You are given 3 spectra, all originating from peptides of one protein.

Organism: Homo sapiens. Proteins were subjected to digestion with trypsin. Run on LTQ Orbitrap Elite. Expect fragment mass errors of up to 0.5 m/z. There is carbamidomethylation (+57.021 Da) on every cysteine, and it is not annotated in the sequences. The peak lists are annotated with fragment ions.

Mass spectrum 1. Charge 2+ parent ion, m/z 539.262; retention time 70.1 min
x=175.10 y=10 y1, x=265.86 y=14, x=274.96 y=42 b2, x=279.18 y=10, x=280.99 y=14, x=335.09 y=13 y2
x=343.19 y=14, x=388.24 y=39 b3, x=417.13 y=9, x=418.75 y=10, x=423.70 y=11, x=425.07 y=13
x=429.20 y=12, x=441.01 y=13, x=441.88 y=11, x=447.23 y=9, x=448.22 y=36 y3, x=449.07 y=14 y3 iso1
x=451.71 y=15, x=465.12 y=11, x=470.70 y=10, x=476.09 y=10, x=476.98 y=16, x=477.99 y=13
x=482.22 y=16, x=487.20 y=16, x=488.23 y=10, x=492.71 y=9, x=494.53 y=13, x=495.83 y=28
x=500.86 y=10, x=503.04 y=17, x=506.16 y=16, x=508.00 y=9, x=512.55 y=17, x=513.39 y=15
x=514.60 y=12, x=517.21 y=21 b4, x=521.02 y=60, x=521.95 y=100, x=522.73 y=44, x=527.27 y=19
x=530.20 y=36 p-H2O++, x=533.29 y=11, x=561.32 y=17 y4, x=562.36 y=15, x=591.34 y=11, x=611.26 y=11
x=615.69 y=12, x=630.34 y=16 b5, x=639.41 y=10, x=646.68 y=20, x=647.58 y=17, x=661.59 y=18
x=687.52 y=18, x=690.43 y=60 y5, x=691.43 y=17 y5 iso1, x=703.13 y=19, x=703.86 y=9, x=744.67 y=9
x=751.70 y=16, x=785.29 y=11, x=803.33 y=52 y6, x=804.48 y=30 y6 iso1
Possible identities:
#1 NCLEILCR	99%

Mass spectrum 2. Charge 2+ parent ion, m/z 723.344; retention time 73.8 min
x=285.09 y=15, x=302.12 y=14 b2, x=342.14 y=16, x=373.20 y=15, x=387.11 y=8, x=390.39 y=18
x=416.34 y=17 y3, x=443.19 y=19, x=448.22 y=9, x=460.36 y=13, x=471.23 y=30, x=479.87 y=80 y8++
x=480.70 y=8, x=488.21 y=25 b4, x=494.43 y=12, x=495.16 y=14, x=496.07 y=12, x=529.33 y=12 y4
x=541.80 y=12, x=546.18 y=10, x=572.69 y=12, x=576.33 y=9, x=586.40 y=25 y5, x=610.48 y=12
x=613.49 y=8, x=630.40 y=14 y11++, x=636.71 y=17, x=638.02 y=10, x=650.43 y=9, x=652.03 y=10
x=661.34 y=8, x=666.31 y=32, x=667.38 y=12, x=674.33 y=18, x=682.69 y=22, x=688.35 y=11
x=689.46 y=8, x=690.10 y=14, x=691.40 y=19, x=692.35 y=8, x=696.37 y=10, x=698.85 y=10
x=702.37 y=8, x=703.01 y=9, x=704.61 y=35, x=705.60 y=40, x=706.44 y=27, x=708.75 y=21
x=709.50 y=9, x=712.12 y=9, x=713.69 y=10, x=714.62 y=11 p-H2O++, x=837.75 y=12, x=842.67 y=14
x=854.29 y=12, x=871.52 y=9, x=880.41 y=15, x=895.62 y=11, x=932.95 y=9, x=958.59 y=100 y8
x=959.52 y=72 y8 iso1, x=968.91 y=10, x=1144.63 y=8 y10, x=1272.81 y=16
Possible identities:
#1 WDGEPM[+15.9949]QGLLQR	99%

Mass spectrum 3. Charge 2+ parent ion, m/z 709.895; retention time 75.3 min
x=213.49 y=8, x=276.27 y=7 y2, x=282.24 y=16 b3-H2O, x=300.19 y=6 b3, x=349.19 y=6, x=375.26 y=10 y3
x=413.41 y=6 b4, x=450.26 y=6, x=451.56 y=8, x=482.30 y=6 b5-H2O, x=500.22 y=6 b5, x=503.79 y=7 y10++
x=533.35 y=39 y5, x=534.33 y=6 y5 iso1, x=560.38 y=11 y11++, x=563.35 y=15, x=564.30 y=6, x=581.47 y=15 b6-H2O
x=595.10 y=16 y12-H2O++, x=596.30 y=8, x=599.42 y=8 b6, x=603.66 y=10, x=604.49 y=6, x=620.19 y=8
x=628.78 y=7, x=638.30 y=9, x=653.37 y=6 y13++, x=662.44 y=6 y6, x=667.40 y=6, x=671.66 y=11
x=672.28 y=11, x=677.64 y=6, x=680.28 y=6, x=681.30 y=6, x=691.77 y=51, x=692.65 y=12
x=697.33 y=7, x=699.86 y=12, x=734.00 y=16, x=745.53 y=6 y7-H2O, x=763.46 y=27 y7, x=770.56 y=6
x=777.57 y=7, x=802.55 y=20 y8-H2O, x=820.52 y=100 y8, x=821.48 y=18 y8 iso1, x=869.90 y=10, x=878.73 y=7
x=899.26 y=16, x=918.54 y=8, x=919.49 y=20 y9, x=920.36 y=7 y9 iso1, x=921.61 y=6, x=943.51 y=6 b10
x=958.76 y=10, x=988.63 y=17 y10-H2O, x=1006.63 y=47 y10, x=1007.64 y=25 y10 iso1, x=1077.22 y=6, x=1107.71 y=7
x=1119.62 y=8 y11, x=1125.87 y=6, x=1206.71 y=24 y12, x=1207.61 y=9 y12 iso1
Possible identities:
#1 LVSISVGTEGTVTR	99%

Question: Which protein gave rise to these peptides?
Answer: Cortactin-binding protein 2 (CTTNBP2, Q8WZ74).